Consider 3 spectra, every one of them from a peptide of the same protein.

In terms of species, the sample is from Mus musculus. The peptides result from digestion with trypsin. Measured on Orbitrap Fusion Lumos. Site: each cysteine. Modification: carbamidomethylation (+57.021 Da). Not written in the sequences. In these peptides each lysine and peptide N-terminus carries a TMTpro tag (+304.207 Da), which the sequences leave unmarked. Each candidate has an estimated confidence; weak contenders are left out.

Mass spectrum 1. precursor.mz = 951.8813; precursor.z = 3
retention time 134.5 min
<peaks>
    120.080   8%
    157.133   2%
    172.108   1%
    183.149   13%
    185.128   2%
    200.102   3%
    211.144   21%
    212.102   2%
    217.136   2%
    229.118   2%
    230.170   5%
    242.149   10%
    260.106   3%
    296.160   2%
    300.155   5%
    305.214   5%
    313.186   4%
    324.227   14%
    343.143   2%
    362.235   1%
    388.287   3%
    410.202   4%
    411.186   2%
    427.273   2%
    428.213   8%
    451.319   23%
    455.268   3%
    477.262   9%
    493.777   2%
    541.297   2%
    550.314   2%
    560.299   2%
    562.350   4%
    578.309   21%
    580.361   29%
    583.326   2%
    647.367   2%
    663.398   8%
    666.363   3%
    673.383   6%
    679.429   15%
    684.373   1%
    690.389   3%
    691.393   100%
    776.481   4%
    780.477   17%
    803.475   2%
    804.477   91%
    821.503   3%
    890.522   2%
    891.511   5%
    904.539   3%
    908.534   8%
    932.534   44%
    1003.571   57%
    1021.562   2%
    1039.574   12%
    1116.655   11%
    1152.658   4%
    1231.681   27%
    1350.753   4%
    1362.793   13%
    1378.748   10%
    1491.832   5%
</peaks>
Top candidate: GDTLLQALDFLPLLMQTVEK (0.99)
Matched peaks:
- imm. F, 120.080
- int(AL-CO), 157.133
- int(QA-CO), 172.108
- int(LP-CO), 183.149
- int(AL), 185.128
- int(QA), 200.102
- int(LP), 211.144
- int(LD), 229.118
- int(LQ), 242.149
- int(MQ), 260.106
- int(ALD), 300.155
- intact tag, 305.214
- int(LQA), 313.186
- int(LPL), 324.227
- b1, 362.235
- int(QALD), 428.213
- y1, 451.319
- int(PLLM), 455.268
- b2, 477.262
- a3, 550.314
- b3-H2O, 560.299
- y2-H2O, 562.350
- b3, 578.309
- y2, 580.361
- int(PLLMQ), 583.326
- a4, 663.398
- b4-H2O, 673.383
- y3, 679.429
- int(PLLMQT), 684.373
- b4, 691.393
- a5, 776.481
- y4, 780.477
- b5, 804.477
- y5-H2O, 890.522
- y5-NH3, 891.511
- a6, 904.539
- y5, 908.534
- b6, 932.534
- b7, 1003.571
- y6-H2O, 1021.562
- y6, 1039.574
- b8, 1116.655
- y7, 1152.658
- b9, 1231.681
- a10, 1350.753
- y9, 1362.793
- b10, 1378.748
- b11, 1491.832

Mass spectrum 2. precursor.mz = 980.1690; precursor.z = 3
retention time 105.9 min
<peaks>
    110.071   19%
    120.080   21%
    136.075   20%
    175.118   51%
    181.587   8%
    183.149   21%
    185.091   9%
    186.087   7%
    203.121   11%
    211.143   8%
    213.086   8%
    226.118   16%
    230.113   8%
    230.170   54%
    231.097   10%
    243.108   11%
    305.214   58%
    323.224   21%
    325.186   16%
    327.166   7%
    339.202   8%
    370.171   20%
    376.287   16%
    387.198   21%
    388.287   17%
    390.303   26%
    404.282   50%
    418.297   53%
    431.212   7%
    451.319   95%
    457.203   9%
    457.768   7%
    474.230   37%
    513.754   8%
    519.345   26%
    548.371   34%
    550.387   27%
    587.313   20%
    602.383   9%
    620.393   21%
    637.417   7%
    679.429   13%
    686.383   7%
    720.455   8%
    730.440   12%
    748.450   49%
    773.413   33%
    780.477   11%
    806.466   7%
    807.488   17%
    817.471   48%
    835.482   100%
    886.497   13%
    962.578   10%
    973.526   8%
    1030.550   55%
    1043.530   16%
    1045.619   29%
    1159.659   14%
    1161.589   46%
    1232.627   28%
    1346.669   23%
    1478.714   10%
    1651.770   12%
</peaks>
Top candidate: ITTQSPLNQSSMNAMGSLSVLSPDR (0.99)
Matched peaks:
- y1, 175.118
- int(PL-CO), 183.149
- int(SP), 185.091
- int(NA), 186.087
- int(PL), 211.143
- int(PD), 213.086
- int(TQ), 230.113
- int(NQ), 243.108
- intact tag, 305.214
- int(PLN), 325.186
- y3-NH3, 370.171
- y3, 387.198
- a1, 390.303
- b1, 418.297
- y4-NH3, 457.203
- y4, 474.230
- b2, 519.345
- y5, 587.313
- b3-H2O, 602.383
- b3, 620.393
- y6, 686.383
- a4, 720.455
- b4-H2O, 730.440
- b4, 748.450
- y7, 773.413
- a5, 807.488
- b5-H2O, 817.471
- b5, 835.482
- y8, 886.497
- y9, 973.526
- y10, 1030.550
- b7, 1045.619
- b8, 1159.659
- y11, 1161.589
- y12, 1232.627
- y13, 1346.669
- y16, 1651.770

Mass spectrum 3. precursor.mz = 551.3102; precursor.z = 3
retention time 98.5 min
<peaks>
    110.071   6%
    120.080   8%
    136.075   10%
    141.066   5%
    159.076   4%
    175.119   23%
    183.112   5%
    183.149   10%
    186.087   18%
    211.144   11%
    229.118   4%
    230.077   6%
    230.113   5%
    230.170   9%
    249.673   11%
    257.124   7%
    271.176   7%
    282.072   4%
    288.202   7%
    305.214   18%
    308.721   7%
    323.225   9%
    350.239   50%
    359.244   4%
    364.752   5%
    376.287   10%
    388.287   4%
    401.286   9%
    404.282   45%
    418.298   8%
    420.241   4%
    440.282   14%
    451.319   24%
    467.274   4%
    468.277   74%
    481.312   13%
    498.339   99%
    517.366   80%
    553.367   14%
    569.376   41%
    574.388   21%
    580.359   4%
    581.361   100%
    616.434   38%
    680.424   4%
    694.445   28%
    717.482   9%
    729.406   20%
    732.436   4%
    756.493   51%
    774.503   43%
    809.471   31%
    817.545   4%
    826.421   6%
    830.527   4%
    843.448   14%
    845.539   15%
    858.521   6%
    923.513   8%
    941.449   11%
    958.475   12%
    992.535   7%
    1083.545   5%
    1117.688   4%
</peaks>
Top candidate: YLLDNCAPLLR (0.99)
Matched peaks:
- imm. Y, 136.075
- y1, 175.119
- int(PL-CO), 183.149
- int(PL), 211.144
- int(LD), 229.118
- int(DN), 230.077
- y4++, 249.673
- y2-NH3, 271.176
- y2, 288.202
- intact tag, 305.214
- y3, 401.286
- a1, 440.282
- b1, 468.277
- y4-NH3, 481.312
- y4, 498.339
- a2, 553.367
- y5, 569.376
- b2, 581.361
- b3, 694.445
- y6, 729.406
- b4, 809.471
- y7-NH3, 826.421
- y7, 843.448
- b5, 923.513
- y8-NH3, 941.449
- y8, 958.475
- b6, 1083.545

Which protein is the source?
Stalled ribosome sensor GCN1 (Gcn1, E9PVA8).